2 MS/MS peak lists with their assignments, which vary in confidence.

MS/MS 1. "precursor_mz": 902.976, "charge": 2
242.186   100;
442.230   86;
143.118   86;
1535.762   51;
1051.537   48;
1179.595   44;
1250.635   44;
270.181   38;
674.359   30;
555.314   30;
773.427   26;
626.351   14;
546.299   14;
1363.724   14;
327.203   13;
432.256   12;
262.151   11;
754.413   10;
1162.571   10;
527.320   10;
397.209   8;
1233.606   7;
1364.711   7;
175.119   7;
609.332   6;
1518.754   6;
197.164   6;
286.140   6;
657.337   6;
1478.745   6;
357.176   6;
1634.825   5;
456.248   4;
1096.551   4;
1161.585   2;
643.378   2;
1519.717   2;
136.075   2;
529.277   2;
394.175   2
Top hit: (cam)-IVGDLAQFMVQNGLSR
Assignment confidence: 80%
Alternatives: other 20%
Peak assignments:
m/z 242.186: a2
m/z 442.230: b4
m/z 143.118: a1
m/z 1535.762: y14
m/z 1051.537: y9
m/z 1179.595: y10
m/z 1250.635: y11
m/z 270.181: b2
m/z 674.359: y6
m/z 555.314: b5
m/z 773.427: y7
m/z 626.351: b6
m/z 546.299: y5
m/z 1363.724: y12
m/z 327.203: b3
m/z 432.256: y4
m/z 262.151: y2
m/z 754.413: b7
m/z 1162.571: y10-NH3
m/z 527.320: a5
m/z 1233.606: y11-NH3
m/z 175.119: y1
m/z 286.140: internal GDL
m/z 657.337: y6-NH3
m/z 1478.745: y13
m/z 357.176: internal GDLA
m/z 1634.825: y15
m/z 1161.585: y10-H2O
m/z 529.277: y5-NH3

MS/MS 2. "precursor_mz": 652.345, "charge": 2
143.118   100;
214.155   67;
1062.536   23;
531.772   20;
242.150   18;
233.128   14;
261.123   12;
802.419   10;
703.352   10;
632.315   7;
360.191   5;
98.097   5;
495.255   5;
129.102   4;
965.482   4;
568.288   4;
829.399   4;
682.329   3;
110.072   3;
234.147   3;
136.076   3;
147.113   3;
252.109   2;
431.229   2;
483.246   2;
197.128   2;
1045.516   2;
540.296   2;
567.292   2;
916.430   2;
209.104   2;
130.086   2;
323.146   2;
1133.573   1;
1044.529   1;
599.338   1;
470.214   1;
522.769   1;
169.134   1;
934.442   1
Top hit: (cam)-IAPYVAHNFSK
Assignment confidence: 85%
Alternatives: other 15%
Matched intensity: 95%
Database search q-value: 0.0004
Peak assignments:
m/z 143.118: a1
m/z 214.155: a2
m/z 1062.536: y9
m/z 531.772: y9 2+
m/z 242.150: b2
m/z 233.128: internal PY-CO
m/z 261.123: internal PY
m/z 802.419: y7
m/z 703.352: y6
m/z 632.315: y5
m/z 360.191: internal PYV
m/z 495.255: y4
m/z 129.102: y1-H2O
m/z 965.482: y8
m/z 568.288: internal PYVAH
m/z 682.329: internal PYVAHN
m/z 110.072: immonium H
m/z 234.147: y2
m/z 136.076: immonium Y
m/z 147.113: y1
m/z 252.109: internal HN
m/z 431.229: internal APYV
m/z 483.246: y8 2+
m/z 1045.516: y9-NH3
m/z 567.292: y10 2+
m/z 209.104: internal AH
m/z 130.086: y1-NH3
m/z 323.146: internal AHN
m/z 1133.573: y10
m/z 1044.529: y9-H2O
m/z 470.214: internal AHNF
m/z 522.769: y9-H2O 2+

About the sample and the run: The sample is from Homo sapiens. Recorded for this sample: strain: HepG2; material: cells; genotype: overexpression of Flag/SBP-tagged PHF2; extract: streptavidin affinity pull-down; treatment: bait: Flag/SBP-PHF2. Protein digestion was performed with trypsin. How were the spectra acquired? On Q Exactive, using HCD.